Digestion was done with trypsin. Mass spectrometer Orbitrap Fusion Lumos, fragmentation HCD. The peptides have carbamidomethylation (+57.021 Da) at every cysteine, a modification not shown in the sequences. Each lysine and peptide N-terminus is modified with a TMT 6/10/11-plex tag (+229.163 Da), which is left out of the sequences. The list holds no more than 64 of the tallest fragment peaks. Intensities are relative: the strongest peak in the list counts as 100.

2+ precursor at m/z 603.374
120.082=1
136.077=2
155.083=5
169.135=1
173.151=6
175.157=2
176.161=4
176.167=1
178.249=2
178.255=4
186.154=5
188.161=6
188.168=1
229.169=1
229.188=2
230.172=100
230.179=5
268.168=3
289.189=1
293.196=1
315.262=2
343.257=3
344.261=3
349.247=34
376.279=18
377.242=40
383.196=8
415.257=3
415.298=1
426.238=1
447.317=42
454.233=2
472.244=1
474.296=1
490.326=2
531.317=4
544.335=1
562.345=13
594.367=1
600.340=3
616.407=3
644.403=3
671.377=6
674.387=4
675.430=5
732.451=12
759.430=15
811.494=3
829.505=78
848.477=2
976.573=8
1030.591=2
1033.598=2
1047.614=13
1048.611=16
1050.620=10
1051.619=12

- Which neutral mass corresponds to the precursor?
  The calculation (m/z − 1.00728) × 2 returns 1204.733 Da.

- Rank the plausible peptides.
  FPGLDAK
Reliability: confident, 99%

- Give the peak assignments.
  230.17 -> intact tag | 829.51 -> y6 | 447.32 -> y2 | 377.24 -> b1 | 349.25 -> a1 | 376.28 -> y1 | 759.43 -> b5 | 562.35 -> y3 | 732.45 -> y5 | 383.20 -> internal-PGLD | 675.43 -> y4 | 155.08 -> internal-PG | 531.32 -> b3 | 415.26 -> y6^2 | 644.40 -> b4 | 811.49 -> y6-H2O | 616.41 -> a4 | 268.17 -> internal-PGL | 454.23 -> internal-PGLDA | 544.34 -> y3-H2O | 120.08 -> imm. F | 474.30 -> b2 | 594.37 -> p-H2O^2

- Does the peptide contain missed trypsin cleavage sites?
  Zero missed sites.

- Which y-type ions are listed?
  y1, y2, y3, y4, y5 and y6.